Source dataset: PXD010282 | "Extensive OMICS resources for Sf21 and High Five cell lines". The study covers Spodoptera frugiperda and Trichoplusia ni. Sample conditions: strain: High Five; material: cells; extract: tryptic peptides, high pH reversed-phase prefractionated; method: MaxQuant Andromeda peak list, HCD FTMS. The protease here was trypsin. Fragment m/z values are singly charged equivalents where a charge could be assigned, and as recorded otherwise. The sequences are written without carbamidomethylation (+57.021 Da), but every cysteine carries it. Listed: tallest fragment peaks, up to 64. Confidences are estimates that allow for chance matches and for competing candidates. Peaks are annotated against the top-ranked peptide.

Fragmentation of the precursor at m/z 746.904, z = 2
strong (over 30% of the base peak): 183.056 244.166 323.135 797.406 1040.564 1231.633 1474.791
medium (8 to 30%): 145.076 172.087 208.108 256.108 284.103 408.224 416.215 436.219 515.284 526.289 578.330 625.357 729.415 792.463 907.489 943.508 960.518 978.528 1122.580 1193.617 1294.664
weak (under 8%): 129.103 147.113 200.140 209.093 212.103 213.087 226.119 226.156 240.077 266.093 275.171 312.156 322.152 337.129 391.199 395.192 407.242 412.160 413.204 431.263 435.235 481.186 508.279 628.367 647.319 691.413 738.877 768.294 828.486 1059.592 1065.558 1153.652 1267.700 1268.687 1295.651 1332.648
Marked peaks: y1+ +K = 147.113, y2+ +P = 244.166, y4+ +GD = 416.215, y5+ +V = 515.284, y6+ +L = 628.367, y7+ +T = 729.415, y8+ +V = 828.486, y9+ +D = 943.508, y10+ +P = 1040.564, y11+ +L = 1153.652, y12+ +N = 1267.700, b2+ +QP = 226.119, b9+ = 978.528, y1-H2O+ = 129.103, y2-H2O+ = 226.156, b2-H2O+ = 208.108, b2-NH3+ = 209.093, b3-H2O+ = 322.152, b3-NH3+ = 323.135, b4-H2O+ = 435.235, b4-NH3+ = 436.219, b6-H2O+ = 647.319, b9-H2O+ = 960.518, b10-H2O+ = 1059.592, b12-H2O+ = 1231.633, PN internal = 212.103, PD internal = 213.087, PDV internal = 312.156, PDVT internal = 413.204, PDVTL internal = 526.289, PDVTLV internal = 625.357
Sequence: QPNLPDVTLVGDPK [confident]
Elemental formula: C66H109N17O22; Calculated mass: 1491.7933 Da; Share of listed intensity explained: 56%; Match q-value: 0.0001; Protein match: Src substrate cortactin isoform X1 (LOC113499222, A0A7E5W471); Taxon: Trichoplusia ni; Stretches of unproven order: Q1-P2, G11-D12